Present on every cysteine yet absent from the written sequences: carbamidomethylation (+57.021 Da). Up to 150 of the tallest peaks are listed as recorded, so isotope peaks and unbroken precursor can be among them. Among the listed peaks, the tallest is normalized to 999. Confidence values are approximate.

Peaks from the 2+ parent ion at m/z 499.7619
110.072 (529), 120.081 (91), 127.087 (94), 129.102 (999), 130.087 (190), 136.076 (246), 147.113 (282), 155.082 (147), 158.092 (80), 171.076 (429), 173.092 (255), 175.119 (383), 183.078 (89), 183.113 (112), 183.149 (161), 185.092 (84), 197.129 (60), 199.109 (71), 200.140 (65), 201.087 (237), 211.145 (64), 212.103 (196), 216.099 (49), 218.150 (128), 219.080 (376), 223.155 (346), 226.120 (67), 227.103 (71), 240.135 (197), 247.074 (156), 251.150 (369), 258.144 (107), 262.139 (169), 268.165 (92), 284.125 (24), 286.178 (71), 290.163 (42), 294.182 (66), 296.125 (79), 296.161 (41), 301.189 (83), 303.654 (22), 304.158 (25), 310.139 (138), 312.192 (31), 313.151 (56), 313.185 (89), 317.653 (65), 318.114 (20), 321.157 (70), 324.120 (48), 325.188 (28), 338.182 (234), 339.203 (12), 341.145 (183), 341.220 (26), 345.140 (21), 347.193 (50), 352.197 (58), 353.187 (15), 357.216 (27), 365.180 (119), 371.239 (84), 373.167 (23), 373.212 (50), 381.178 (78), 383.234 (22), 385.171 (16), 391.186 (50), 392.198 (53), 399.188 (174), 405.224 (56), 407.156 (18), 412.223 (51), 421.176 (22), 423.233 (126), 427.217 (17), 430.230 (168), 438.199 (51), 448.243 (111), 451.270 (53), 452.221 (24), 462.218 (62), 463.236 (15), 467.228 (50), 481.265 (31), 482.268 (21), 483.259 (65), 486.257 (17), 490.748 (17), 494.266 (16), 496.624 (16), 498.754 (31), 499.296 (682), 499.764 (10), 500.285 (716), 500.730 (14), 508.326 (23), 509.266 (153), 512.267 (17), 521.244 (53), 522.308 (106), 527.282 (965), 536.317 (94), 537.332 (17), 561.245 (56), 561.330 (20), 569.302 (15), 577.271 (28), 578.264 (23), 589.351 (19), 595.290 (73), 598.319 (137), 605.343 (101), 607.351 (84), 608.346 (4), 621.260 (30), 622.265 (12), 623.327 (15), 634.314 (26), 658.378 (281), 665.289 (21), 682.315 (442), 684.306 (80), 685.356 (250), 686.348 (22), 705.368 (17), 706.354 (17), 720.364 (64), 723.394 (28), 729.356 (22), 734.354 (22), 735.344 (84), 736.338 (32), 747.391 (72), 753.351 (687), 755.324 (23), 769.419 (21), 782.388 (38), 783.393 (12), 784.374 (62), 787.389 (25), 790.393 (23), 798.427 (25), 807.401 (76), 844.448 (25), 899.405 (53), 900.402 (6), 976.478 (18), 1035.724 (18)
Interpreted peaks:
- y1 +K, 147.11
- y2 +A, 218.15
- y4 +PD, 430.23
- y5 +P, 527.28
- y6 +A, 598.32
- y7 +S, 685.36
- b2 +EA, 201.09
- y1-18, 129.10
- y1-17, 130.09
- y2-18, 200.14
- y4-18, 412.22
- b2-18, 183.08
- b3-18, 296.16
- a2, 173.09
- a3, 286.18
- parent^2, 499.76
- PDA internal, 284.13
- PPD internal, 310.14
- APPD internal, 381.18
Likeliest peptide: EALSAPPDAK
Match probability: 99%
Modified residues: none
Matched intensity: 26%
Cleavages seen: 7 of 9
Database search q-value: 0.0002
Precursor neutral mass: 997.509 Da
Probably mixed in: DMASQEYR [z=2] - y1 175.12, b2 247.07, b3 318.11, y2 338.18, y3 467.23, y5 682.32, y6 753.35

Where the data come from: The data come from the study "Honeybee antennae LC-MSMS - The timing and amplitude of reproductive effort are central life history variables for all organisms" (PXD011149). Species of origin: Apis mellifera. The protein sample was treated with trypsin for digestion. Instrument used: Q Exactive.